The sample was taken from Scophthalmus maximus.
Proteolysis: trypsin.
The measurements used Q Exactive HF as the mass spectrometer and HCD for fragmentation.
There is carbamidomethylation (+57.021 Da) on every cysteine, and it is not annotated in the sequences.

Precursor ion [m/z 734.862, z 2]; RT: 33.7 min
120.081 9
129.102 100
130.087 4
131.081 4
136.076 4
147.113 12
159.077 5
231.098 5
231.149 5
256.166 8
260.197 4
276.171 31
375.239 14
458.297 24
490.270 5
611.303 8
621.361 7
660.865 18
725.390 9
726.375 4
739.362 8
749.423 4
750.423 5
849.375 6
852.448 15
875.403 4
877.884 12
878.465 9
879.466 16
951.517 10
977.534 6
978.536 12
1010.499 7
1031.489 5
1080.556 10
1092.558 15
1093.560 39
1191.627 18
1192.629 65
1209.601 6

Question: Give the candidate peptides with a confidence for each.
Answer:
1. SATEEVLQSTFEK, probability 0.99

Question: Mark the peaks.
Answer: 147.113 (y1), 611.303 (y5), 739.362 (y6), 852.448 (y7), 951.517 (y8), 1080.556 (y9), 1209.601 (y10), 159.077 (b2), 129.102 (y1-H2O), 130.087 (y1-NH3), 131.081 (a2), 120.081 (imm F)

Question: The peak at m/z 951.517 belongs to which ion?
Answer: Peak m/z 951.517 -> y8: the last 8 residues (VLQSTFEK), charge 1+.

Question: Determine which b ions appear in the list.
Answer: b2.

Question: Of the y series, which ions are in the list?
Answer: y1, y5, y6, y7, y8, y9 and y10.